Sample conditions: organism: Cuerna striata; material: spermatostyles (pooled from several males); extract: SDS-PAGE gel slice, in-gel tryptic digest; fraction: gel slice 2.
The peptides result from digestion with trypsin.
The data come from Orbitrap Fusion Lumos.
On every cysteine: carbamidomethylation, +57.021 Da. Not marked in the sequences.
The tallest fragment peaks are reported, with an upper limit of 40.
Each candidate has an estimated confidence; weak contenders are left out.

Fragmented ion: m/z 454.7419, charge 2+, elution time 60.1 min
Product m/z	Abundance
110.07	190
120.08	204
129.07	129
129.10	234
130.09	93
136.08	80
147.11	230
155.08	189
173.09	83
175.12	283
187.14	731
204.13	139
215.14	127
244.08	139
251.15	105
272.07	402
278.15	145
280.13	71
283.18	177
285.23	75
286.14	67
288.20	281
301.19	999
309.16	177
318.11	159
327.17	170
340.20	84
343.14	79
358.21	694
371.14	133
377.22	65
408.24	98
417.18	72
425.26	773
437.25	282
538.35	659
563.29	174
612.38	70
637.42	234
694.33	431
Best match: (pyro)-QCVLHLR
Confidence: 99%
PTMs: cyclisation to pyroglutamate on the N-terminus
Monoisotopic mass: 907.4698 Da
Intensity explained: 34%
Bond coverage: 5 of 6
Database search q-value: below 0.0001
Order not shown by the fragments: Q1-C2
Peak assignments: imm. H = 110.07; y1 = 175.12; a2 = 244.08; b2 = 272.07; y2 = 288.20; a3 = 343.14; b3 = 371.14; y3-NH3 = 408.24; y3 = 425.26; y4 = 538.35; y5 = 637.42